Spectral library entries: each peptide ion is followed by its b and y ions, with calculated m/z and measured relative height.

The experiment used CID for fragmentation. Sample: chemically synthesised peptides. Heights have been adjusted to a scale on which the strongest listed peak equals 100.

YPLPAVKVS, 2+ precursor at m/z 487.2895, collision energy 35
205.118 4 y(2)
261.123 29 b(2)
300.689 16 y(6) 2+
333.213 5 y(3)
357.231 23 y(7) 2+
374.207 40 b(3)
385.234 2 b(7) 2+
405.758 16 y(8) 2+
432.282 2 y(4)
434.768 30 b(8) 2+
471.260 4 b(4)
503.319 5 y(5)
542.297 2 b(5)
600.372 100 y(6)
641.366 9 b(6)
713.456 23 y(7)
769.461 11 b(7)
810.508 3 y(8)
868.529 2 b(8)

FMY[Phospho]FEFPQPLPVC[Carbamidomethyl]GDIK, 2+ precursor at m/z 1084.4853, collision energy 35
375.224 3 y(3)
432.245 2 y(4)
451.244 2 y(8) 2+
522.146 17 b(3)
563.800 2 y(10) 2+
592.276 8 y(5)
612.326 1 y(11) 2+
669.214 15 b(4)
685.860 20 y(12) 2+
691.344 2 y(6)
750.382 1 y(13) 2+
788.397 63 y(7)
798.257 18 b(5)
823.916 3 y(14) 2+
901.481 5 y(8)
945.325 51 b(6)
998.534 45 y(9)
1010.951 5 y(16) 2+
1042.378 5 b(7)
1126.593 2 y(10)
1170.437 23 b(8)
1223.645 100 y(11)
1267.489 1 b(9)
1370.714 26 y(12)
1380.573 40 b(10)
1477.626 1 b(11)
1499.756 7 y(13)
1576.695 4 b(12)
1646.825 6 y(14)
1736.725 2 b(13)
1908.774 5 b(15)

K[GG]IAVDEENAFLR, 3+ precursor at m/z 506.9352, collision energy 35
175.119 12 y(1)
214.137 2 b(3) 2+
253.658 6 y(4) 2+
288.203 26 y(2)
310.679 23 y(5) 2+
321.184 4 b(5) 2+
356.229 33 b(2)
375.201 52 y(6) 2+
385.706 21 b(6) 2+
427.266 44 b(3)
435.271 100 y(3)
439.722 5 y(7) 2+
450.227 37 b(7) 2+
497.235 22 y(8) 2+
507.249 2 b(8) 2+
526.335 25 b(4)
542.767 72 b(9) 2+
546.770 1 y(9) 2+
582.288 11 y(10) 2+
616.301 14 b(10) 2+
620.352 48 y(5)
638.830 1 y(11) 2+
641.362 15 b(5)
672.843 15 b(11) 2+
749.394 9 y(6)
770.404 12 b(6)
899.447 9 b(7)

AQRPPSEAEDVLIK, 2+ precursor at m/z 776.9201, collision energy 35
260.197 9 y(2)
356.204 21 b(3)
373.281 11 y(3)
419.214 2 b(8) 2+
472.349 39 y(4)
483.736 3 b(9) 2+
541.249 42 b(10) 2+
587.376 12 y(5)
590.783 96 b(11) 2+
599.322 7 y(11) 2+
637.342 3 b(6)
647.325 73 b(12) 2+
677.372 7 y(12) 2+
703.867 25 b(13) 2+
716.419 3 y(6)
741.402 6 y(13) 2+
766.384 13 b(7)
787.456 7 y(7)
837.421 5 b(8)
916.499 2 y(8)
966.464 20 b(9)
1003.531 2 y(9)
1081.491 100 b(10)
1100.583 2 y(10)
1180.559 44 b(11)
1197.636 42 y(11)
1293.643 76 b(12)
1353.737 2 y(12)
1406.727 46 b(13)

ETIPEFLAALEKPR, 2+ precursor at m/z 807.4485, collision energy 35
272.172 3 y(2)
400.267 7 y(3)
522.814 4 y(9) 2+
529.309 5 y(4)
587.335 6 y(10) 2+
635.861 100 y(11) 2+
642.393 12 y(5)
671.866 18 b(12) 2+
692.403 12 y(12) 2+
713.430 12 y(6)
717.345 2 b(6)
720.393 1 b(13) 2+
742.927 4 y(13) 2+
784.468 23 y(7)
830.429 1 b(7)
897.552 8 y(8)
972.504 1 b(9)
1044.620 6 y(9)
1173.663 2 y(10)
1214.630 1 b(11)
1270.715 23 y(11)

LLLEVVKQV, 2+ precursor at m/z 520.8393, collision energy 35
227.175 58 b(2)
246.145 21 y(2)
340.259 11 b(3)
374.240 42 y(3)
407.755 25 y(7) 2+
462.300 100 b(8) 2+
464.297 3 y(8) 2+
469.302 18 b(4)
473.308 30 y(4)
568.370 25 b(5)
572.377 21 y(5)
667.439 57 b(6)
701.419 26 y(6)
795.534 45 b(7)
814.503 49 y(7)
923.592 55 b(8)
927.587 2 y(8)

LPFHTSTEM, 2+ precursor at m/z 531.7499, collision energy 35
150.058 3 y(1)
211.144 4 b(2)
279.101 8 y(2)
358.213 2 b(3)
380.149 7 y(3)
392.703 3 b(7) 2+
426.681 3 y(7) 2+
457.224 100 b(8) 2+
467.181 7 y(4)
475.208 38 y(8) 2+
495.271 13 b(4)
568.228 7 y(5)
596.319 11 b(5)
683.351 9 b(6)
705.287 4 y(6)
784.399 23 b(7)
852.356 13 y(7)
913.441 96 b(8)
949.408 13 y(8)

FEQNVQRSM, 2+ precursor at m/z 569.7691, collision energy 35
237.090 16 y(2)
277.118 25 b(2)
393.191 62 y(3)
405.177 13 b(3)
431.714 33 y(7) 2+
451.728 19 b(7) 2+
495.244 46 b(8) 2+
496.235 7 y(8) 2+
519.220 10 b(4)
521.250 100 y(4)
618.288 46 b(5)
620.318 26 y(5)
734.361 40 y(6)
746.347 14 b(6)
862.420 46 y(7)
902.448 29 b(7)
989.480 5 b(8)
991.463 2 y(8)

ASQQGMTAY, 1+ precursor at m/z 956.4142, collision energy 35
415.194 3 b(4)
472.215 8 b(5)
485.206 2 y(4)
542.228 3 y(5)
603.255 18 b(6)
670.286 13 y(6)
704.303 38 b(7)
775.340 100 b(8)
798.345 10 y(7)

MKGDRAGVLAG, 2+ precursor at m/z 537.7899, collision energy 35
260.143 7 b(2)
359.229 2 y(4)
408.222 5 y(9) 2+
416.250 2 y(5)
432.191 4 b(4)
464.755 58 b(9) 2+
472.270 11 y(10) 2+
487.287 2 y(6)
500.274 100 b(10) 2+
588.292 3 b(5)
643.389 6 y(7)
659.329 3 b(6)
716.351 2 b(7)
758.416 2 y(8)
815.419 61 b(8)
928.503 7 b(9)
943.532 3 y(10)